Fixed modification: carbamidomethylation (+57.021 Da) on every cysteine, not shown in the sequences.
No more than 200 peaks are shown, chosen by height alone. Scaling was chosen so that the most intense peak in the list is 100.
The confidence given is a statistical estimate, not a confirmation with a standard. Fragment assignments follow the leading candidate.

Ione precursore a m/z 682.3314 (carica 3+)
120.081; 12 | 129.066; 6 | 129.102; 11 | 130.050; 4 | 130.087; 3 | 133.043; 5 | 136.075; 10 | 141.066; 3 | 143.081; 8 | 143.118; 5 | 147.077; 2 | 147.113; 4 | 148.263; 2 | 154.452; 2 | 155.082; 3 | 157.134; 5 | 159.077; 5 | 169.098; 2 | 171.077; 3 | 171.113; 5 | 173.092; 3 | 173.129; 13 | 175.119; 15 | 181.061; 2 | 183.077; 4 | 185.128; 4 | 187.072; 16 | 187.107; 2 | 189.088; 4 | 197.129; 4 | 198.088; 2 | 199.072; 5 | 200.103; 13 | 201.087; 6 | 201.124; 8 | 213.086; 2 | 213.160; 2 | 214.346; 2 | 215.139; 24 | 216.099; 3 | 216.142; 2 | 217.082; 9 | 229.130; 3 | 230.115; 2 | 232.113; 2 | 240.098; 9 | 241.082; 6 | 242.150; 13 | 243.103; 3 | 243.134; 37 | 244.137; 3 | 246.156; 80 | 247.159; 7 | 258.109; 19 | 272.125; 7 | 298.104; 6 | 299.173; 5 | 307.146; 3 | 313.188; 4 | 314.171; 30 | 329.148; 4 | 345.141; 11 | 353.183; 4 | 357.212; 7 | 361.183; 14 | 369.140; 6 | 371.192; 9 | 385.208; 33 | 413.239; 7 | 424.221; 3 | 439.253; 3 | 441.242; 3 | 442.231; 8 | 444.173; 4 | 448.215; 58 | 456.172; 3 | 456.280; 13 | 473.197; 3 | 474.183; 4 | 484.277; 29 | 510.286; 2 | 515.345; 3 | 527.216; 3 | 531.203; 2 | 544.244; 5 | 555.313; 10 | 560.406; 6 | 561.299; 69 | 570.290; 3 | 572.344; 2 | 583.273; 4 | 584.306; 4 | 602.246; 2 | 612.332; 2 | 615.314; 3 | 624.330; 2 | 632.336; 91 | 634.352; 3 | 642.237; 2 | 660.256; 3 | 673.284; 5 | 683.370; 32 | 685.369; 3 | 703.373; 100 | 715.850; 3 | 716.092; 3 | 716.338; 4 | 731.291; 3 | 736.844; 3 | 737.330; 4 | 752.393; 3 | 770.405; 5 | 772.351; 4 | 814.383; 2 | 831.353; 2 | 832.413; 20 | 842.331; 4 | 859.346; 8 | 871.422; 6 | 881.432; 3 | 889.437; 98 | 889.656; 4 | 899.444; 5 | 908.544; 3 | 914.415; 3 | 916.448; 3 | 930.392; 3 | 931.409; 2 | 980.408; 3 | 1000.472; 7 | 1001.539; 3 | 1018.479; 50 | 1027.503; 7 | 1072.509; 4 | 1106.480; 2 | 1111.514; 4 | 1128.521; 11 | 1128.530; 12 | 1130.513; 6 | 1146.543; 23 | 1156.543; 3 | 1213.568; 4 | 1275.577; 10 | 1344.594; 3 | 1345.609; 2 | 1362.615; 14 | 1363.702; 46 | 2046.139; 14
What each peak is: 143.08 is int AA, 143.12 is int AV-CO, 157.13 is int AL-CO, 159.08 is int Q(deam)G-CO, 171.11 is int AV, 173.09 is int EA-CO, 173.13 is int LS-CO, 175.12 is y1, 183.08 is int EA-H2O, 185.13 is int AL, 187.07 is int Q(deam)G, 189.09 is int SE-CO, 199.07 is int SE-H2O, 200.10 is int AQ, 201.09 is int EA, 201.12 is int LS, 215.14 is a2, 216.10 is y4-NH3++, 216.14 is a2 isotope, 217.08 is int SE, 229.13 is y2-NH3, 230.12 is int EQ-CO, 240.10 is int EQ-H2O, 242.15 is int AAV, 243.13 is b2, 244.14 is b2 isotope, 246.16 is y2, 247.16 is y2 isotope, 258.11 is int EQ, 272.13 is int EAA, 299.17 is int VAQ, 313.19 is int AAVA, 314.17 is b3, 329.15 is int GEAA, 345.14 is int QSE, 357.21 is a4, 361.18 is y3, 371.19 is int EAAV, 385.21 is b4, 444.17 is int EQQ(deam)G, 448.22 is y4, 456.28 is a5, 473.20 is int QSEQ, 474.18 is int SEQQ(deam), 484.28 is b5, 555.31 is b6, 561.30 is y5, 615.31 is y6-NH3, 632.34 is y6, 685.37 is y7-H2O, 703.37 is y7, 737.33 is y14-NH3++, 752.39 is b8-H2O, 770.41 is b8, 772.35 is y15-H2O++, 832.41 is y8, 871.42 is y9-H2O, 881.43 is b9-H2O, 889.44 is y9, 899.44 is b9, 1000.47 is y10-H2O, 1018.48 is y10, 1027.50 is b10, 1128.53 is y11-H2O, 1146.54 is y11, 1156.54 is b11, 1213.57 is b12, 1275.58 is y12, 1344.59 is y13-H2O, 1362.62 is y13
Matches:
1) LEAAVAQSEQQ(deam)GEAALSDAR: 99%
Elemental formula: C83H137N25O35; Precursor error: +0.7 ppm; Intensity explained: 75%; Precursor neutral mass: 2043.972 Da

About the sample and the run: The sample was sourced from Homo sapiens. Recorded for this sample: material: laser-microdissected glomeruli (FFPE kidney biopsy). The protease used was trypsin.